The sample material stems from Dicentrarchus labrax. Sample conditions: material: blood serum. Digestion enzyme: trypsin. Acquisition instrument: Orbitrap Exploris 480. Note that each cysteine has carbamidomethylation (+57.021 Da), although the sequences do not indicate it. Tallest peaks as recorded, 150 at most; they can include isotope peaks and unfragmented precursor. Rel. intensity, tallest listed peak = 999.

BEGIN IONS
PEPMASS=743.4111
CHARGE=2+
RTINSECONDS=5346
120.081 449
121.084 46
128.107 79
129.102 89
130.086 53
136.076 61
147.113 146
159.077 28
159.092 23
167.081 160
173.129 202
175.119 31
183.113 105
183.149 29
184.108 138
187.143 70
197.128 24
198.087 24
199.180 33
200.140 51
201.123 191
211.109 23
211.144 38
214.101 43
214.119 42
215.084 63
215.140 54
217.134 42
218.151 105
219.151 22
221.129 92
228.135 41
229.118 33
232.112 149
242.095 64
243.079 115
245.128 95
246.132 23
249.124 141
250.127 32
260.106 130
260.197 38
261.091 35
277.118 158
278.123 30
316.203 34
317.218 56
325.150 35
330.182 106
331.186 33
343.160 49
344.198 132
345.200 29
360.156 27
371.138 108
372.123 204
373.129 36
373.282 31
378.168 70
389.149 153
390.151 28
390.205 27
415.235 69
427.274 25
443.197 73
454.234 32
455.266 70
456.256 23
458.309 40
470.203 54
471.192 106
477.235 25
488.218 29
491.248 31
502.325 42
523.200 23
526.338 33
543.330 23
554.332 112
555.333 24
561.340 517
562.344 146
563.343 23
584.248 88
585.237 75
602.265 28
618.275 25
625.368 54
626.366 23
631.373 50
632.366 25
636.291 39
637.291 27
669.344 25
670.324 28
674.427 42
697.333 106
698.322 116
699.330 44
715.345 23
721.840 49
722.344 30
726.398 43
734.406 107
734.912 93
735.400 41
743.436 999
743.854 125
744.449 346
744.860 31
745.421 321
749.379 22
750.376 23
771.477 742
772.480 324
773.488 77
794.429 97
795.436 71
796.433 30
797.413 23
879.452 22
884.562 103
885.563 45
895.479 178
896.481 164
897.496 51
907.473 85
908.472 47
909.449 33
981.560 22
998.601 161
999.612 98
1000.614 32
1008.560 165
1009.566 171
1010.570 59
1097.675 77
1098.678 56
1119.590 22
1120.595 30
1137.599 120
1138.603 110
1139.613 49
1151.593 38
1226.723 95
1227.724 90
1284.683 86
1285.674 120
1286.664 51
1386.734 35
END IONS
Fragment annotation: 771.477 y7 | 561.340 y5 | 120.081 F immonium | 772.480 y7 isotope | 372.123 b3-NH3 | 201.123 y2-NH3 | 998.601 y9 | 389.149 b3 | 232.112 a2 | 562.344 y5 isotope | 147.113 y1 | 344.198 int. PFV | 260.106 b2 | 698.322 b6-NH3 | 243.079 b2-NH3 | 554.332 int. PLPFV | 371.138 b3-H2O | 734.406 p-H2O^2+ | 697.333 b6-H2O | 471.192 b4-NH3 | 218.151 y2 | 884.562 y8 | 999.612 y9 isotope | 245.128 int. PF | 1226.723 y11 | 734.912 p-H2O^2+ isotope | 1227.724 y11 isotope | 129.102 y1-H2O | 584.248 b5-H2O | 907.473 b8-H2O | 1097.675 y10 | 773.488 y7 2nd isotope | 585.237 b5-NH3 | 455.266 int. PLPF | 415.235 int. PFVA | 242.095 b2-H2O | 1098.678 y10 isotope | 317.218 y3 | 625.368 int. PLPFVA | 470.203 b4-H2O | 130.086 y1-NH3 | 200.140 y2-H2O | 343.160 int. EVN | 908.472 b8-H2O isotope | 121.084 F immonium isotope | 885.563 y8 isotope | 699.330 b6-NH3 isotope | 217.134 int. PF-CO | 214.119 int. VN | 674.427 y6 | 228.135 int. NI | 211.144 int. IP | 1151.593 b10-H2O | 373.129 b3-NH3 isotope | 325.150 int. EVN-H2O | 261.091 int. ME | 229.118 int. EV | 1000.614 y9 2nd isotope | 488.218 b4 | 183.149 int. IP-CO | 345.200 int. PFV isotope | 602.265 b5 | 390.151 b3 isotope | 360.156 int. MEV | 555.333 int. PLPFV isotope | 563.343 y5 2nd isotope | 715.345 b6 | 246.132 int. PF isotope | 626.366 int. PLPFVA isotope | 211.109 int. EV-H2O
What it could be:
1. QMEVNIPLPFVAK	secure
Calculated monoisotopic mass: 1484.8061 Da; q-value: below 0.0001; From protein: Vitellogenin domain-containing protein (pum2, A0A8C4GTF6); Location: 3254-3266; Neutral mass: 1484.808 Da
Likely interfering peptide: VTFELTYEELLK, 2+, precursor 742.90. Ions: 260.197 y2 | 373.282 y3 | 477.235 b4 | 502.325 y4 | 794.429 y6 | 895.479 y7 | 1008.560 y8 | 1137.599 y9